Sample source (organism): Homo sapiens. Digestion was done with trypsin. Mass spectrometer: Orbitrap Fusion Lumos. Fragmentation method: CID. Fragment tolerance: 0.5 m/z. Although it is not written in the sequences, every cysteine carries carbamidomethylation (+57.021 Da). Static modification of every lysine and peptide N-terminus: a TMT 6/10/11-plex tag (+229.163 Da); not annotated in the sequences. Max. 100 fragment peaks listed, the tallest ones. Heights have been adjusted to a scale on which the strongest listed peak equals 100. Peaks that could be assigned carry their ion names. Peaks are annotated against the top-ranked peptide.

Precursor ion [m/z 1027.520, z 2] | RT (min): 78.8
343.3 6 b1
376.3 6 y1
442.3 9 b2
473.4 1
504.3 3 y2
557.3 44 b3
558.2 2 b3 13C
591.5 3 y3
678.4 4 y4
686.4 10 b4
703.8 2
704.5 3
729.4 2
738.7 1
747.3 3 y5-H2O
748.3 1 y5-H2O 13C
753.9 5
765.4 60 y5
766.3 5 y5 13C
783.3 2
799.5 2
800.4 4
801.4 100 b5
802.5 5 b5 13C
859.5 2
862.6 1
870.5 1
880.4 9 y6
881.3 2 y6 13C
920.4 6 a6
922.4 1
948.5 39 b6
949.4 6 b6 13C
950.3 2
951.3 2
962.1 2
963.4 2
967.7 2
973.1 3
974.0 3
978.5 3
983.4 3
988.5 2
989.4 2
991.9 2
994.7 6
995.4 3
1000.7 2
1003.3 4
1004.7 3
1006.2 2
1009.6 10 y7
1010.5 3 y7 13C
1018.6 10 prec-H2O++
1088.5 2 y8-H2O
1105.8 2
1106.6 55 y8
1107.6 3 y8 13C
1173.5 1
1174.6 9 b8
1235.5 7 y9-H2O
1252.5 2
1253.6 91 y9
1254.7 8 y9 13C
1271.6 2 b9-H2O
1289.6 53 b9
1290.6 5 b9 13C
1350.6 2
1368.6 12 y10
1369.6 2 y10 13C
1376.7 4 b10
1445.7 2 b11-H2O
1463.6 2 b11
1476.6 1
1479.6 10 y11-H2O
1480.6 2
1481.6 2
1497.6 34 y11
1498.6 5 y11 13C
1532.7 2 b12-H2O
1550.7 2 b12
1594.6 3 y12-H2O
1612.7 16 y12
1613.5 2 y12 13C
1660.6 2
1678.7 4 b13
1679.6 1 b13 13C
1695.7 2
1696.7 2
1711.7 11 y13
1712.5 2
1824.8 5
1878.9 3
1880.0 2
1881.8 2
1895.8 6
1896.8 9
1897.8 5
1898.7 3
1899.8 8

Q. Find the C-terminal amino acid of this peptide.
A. Lysine, K.

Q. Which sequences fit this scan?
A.
1) LVDEDFPEDSSSQK [99%]